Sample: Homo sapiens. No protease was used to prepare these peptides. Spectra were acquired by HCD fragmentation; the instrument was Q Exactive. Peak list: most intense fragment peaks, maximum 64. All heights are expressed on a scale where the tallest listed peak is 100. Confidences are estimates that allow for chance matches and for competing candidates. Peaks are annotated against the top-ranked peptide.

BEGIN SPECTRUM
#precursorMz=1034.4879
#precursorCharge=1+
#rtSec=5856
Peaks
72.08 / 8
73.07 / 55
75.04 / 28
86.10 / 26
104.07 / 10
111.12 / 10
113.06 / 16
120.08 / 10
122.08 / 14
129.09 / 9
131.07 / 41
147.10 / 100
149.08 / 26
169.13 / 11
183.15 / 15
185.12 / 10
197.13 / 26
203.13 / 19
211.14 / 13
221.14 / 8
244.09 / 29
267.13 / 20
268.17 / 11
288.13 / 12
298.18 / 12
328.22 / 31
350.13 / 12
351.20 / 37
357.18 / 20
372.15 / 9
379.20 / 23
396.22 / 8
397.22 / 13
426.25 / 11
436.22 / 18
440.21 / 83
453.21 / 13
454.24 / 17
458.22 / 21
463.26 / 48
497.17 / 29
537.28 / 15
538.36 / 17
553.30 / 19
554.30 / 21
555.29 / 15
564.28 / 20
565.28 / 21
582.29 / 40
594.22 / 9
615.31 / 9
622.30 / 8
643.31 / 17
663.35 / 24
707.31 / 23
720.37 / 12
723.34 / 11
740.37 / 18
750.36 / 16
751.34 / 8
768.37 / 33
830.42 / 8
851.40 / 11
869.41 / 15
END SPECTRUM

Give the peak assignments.
immonium L/I = 86.10 | immonium F = 120.08 | y2 = 267.13 | internal GPI = 268.17 | b4 = 372.15 | internal QGPI = 396.22 | internal PIW = 397.22 | y3 = 453.21 | internal GPIW = 454.24 | a6 = 554.30 | b6-H2O = 564.28 | b6 = 582.29 | y5 = 663.35 | y6 = 720.37 | a7 = 740.37 | b7-H2O = 750.36 | b7-NH3 = 751.34 | b7 = 768.37 | y7-H2O = 830.42 | b8-H2O = 851.40 | b8 = 869.41

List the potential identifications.
GEQGPIWTF (0.90)